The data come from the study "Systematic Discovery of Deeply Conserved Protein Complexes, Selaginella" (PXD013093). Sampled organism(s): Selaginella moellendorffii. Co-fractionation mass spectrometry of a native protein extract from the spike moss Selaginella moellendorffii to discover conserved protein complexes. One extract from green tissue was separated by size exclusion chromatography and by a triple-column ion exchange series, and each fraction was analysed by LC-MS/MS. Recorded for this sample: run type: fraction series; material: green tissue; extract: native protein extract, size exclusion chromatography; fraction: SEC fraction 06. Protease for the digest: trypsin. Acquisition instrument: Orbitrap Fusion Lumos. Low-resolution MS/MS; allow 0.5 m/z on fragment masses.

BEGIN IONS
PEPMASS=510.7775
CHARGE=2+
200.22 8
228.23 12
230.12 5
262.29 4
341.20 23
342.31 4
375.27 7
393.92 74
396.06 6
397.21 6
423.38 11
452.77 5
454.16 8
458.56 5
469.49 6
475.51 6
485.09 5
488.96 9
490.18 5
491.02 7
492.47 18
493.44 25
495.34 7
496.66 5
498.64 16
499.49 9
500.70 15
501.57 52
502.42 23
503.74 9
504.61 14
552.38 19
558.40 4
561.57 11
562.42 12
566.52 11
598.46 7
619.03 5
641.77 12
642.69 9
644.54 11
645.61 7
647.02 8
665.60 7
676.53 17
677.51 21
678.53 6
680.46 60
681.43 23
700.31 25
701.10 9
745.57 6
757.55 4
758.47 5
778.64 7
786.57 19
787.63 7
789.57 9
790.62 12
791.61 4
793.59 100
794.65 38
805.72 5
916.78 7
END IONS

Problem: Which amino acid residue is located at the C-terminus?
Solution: The residue is arginine (R).

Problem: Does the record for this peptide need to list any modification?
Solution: None.

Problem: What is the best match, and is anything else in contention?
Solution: NLLQEFTR (99%)

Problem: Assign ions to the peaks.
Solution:
| m/z | ion |
|---|---|
| 793.59 | y6 |
| 680.46 | y5 |
| 501.57 | p-H2O++ |
| 794.65 | y6 iso1 |
| 681.43 | y5 iso1 |
| 552.38 | y4 |
| 228.23 | b2 |
| 423.38 | y3 |
| 200.22 | a2 |
| 598.46 | b5 |
| 745.57 | b6 |
| 469.49 | b4 |

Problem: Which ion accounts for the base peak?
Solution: The ion observed at m/z 793.59 is y6. It represents the last 6 residues (LQEFTR), charge 1+.